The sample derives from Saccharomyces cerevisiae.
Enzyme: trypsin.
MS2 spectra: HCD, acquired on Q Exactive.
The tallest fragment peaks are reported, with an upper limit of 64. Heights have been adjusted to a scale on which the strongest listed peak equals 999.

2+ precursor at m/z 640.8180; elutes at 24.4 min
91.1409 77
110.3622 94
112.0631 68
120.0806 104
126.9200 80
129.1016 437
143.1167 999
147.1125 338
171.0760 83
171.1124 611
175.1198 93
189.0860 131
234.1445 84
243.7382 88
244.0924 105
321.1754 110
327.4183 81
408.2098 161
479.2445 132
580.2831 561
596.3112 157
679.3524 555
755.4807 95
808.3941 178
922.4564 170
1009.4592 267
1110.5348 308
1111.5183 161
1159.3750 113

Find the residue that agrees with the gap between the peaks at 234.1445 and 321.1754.
gap=87.0309; residue=serine (S); residue mass=87.0320

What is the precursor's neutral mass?
By the relation M = (m/z − 1.00728) × 2, M is 1279.621 Da.

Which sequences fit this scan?
AVTSNEVTASSSK
Match confidence: firm, 99%
Runners-up: none close

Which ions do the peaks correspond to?
129.1016 = y1-H2O | 143.1167 = a2 | 147.1125 = y1 | 171.0760 = TS-H2O internal | 171.1124 = b2 | 189.0860 = TS internal | 234.1445 = y2 | 244.0924 = NE internal | 321.1754 = y3 | 408.2098 = y4 | 479.2445 = y5 | 580.2831 = y6 | 679.3524 = y7 | 808.3941 = y8 | 922.4564 = y9 | 1110.5348 = y11